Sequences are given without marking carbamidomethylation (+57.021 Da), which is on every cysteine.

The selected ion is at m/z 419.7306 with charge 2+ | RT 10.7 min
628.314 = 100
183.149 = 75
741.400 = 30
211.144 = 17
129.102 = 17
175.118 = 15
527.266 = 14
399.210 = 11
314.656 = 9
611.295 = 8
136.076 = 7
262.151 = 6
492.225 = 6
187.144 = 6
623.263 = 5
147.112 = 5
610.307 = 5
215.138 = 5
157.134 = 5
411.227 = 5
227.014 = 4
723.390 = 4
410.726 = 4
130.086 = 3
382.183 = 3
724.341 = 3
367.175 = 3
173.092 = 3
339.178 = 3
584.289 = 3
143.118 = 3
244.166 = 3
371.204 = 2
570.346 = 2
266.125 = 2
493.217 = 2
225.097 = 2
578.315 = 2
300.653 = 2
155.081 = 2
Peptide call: PITQHSR
Probability correct: 0.99
Calculated monoisotopic mass: 837.4457 Da
Matched intensity: 77%
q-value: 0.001
From protein: Pre-mRNA-splicing factor SYF1 (XAB2, Q9HCS7)
Residues: 141-147
Taxon: Homo sapiens
Peptide ends: one end was not made by the enzyme
Peak identities:
m/z 628.314: y5+
m/z 183.149: a2+
m/z 741.400: y6+
m/z 211.144: b2+
m/z 175.118: y1+
m/z 527.266: y4+
m/z 399.210: y3+
m/z 611.295: y5-NH3+
m/z 262.151: y2+
m/z 187.144: int IT-CO
m/z 610.307: y5-H2O+
m/z 215.138: int IT
m/z 723.390: y6-H2O+
m/z 410.726: p-H2O++
m/z 382.183: y3-NH3+
m/z 367.175: int TQH
m/z 371.204: y6++
m/z 266.125: int QH
m/z 225.097: int HS

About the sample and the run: The specimen is from Homo sapiens. Sample details: treatment: bait: KAT6A-P300 fusion. Protein cleavage by trypsin. Run on Orbitrap Exploris 480, fragmented with HCD.